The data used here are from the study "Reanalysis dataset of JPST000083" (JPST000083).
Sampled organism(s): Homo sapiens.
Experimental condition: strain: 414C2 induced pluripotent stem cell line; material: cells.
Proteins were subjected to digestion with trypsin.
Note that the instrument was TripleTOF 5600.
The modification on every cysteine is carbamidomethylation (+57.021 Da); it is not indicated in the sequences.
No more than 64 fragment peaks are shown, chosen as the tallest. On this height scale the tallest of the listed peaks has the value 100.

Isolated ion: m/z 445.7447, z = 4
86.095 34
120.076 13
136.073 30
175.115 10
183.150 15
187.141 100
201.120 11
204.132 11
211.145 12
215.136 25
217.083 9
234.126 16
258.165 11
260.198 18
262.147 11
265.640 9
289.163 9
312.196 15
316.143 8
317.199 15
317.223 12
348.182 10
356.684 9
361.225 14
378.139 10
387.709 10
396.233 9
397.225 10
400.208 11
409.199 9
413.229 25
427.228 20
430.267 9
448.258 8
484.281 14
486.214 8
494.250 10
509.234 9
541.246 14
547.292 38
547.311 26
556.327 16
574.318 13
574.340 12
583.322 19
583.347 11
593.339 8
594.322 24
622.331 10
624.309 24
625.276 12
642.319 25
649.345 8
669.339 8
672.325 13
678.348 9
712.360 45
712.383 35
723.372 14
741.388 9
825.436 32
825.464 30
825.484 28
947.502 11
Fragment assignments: 204.132 [y2 +GK], 317.223 [y3 +L], 583.322 [y5 +EH], 712.360 [y6 +E], 356.684 [y6^2], 825.436 [y7 +I], 413.229 [y7^2], 678.348 [y12^2], 215.136 [b2 +TI], 312.196 [b3 +P], 669.339 [y12-H2O^2], 723.372 [b13-H2O^2], 187.141 [a2], 509.234 [IEEH internal], 86.095 [imm. L/I]
Call: TIPLTDNTVIEEHLGK, probability 99%
Modifications: none | Elemental formula: C78H130N20O27 | Precursor mass error: +4.6 ppm | Matched intensity: 34% | From protein: Ribosomal protein uL30-like (RPL7L1, Q6DKI1) | Residues: 173-188 | Species: Homo sapiens | Precursor neutral mass: 1778.950 Da | Order taken from the database: T1-I2, T5-V9, E12-H13, G15-K16